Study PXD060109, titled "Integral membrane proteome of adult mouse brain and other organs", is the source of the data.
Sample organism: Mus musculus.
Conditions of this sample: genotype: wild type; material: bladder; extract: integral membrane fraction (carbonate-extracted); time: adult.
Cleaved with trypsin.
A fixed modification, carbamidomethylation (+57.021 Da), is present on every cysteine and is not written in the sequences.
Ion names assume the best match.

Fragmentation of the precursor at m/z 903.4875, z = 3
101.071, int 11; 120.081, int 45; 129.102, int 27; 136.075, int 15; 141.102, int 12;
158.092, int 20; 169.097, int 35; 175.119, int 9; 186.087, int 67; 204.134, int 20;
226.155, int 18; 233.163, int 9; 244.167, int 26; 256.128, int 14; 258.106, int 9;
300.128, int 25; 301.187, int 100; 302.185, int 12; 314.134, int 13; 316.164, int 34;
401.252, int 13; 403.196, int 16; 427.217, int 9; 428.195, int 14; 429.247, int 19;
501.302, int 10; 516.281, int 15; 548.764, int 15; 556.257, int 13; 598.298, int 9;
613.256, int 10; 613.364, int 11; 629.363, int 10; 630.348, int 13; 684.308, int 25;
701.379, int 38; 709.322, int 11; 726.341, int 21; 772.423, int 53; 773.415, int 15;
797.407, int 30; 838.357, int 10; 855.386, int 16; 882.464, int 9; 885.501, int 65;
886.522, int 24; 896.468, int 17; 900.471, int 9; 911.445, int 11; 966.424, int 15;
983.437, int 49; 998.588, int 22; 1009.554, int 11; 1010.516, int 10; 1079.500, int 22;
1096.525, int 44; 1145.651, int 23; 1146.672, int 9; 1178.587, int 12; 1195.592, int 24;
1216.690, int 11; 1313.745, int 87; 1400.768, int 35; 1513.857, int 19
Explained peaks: none
Sequence: unknown